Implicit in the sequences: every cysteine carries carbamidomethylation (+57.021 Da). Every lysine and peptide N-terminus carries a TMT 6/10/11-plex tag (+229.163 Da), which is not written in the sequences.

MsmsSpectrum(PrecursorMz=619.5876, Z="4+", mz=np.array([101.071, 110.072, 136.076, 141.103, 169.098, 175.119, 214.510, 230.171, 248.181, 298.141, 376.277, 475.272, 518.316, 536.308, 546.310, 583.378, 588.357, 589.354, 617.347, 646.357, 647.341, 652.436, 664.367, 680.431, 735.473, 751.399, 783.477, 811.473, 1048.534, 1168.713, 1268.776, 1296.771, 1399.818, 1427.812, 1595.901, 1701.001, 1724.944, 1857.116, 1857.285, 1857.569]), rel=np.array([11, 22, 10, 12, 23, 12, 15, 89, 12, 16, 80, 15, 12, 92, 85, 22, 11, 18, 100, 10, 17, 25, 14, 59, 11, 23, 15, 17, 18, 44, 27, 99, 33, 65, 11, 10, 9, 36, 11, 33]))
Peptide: SGTAAPPKQMPAESQCK
Certainty: almost certain
Modifications: only the fixed ones
Molecular formula: C97[13C]12H182N25[15N]3O32S2
Theoretical neutral mass: 2474.3230 Da
Intensity explained: 82%
Source protein: Ankyrin repeat domain-containing protein 50 (ANKRD50, Q9ULJ7)
Position in protein: 1313-1329
Species: Homo sapiens
Measured neutral mass: 2474.321 Da
Order taken from the database: S1-T3, P6-K8, P11-A12
Identified fragments: immonium Q = 101.071, int. AP-CO = 141.103, int. AP = 169.098, whole tag = 230.171, int. PAE = 298.141, y(1) = 376.277, b(3) = 475.272, a(4) = 518.316, y(2) = 536.308, b(4) = 546.310, int. PKQ = 583.378, a(5) = 589.354, b(5) = 617.347, y(3)-H2O = 646.357, y(3)-NH3 = 647.341, y(3) = 664.367, int. PPKQ = 680.431, y(4) = 751.399, int. PPKQM = 811.473, y(7) = 1048.534, b(8) = 1168.713, a(9) = 1268.776, b(9) = 1296.771, a(10) = 1399.818, b(10) = 1427.812, b(12) = 1595.901, b(13) = 1724.944

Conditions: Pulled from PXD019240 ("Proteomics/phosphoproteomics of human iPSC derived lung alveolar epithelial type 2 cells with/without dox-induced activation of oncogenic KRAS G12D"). The sample comes from Homo sapiens. Recorded for this sample: strain: iPSC line with NKX2-1 GFP and SFTPC tdTomato reporters; material: iPSC-derived alveolar epithelial type 2 cells; genotype: doxycycline-inducible KRAS G12D in AAVS1; extract: whole proteome; tmt mix: doxycycline vs vehicle. Digestion of the proteins employed trypsin. The mass spectrometer was Q Exactive HF-X. These are deconvoluted peaks, so an ion of higher charge, the precursor included, can appear at its 1+ m/z.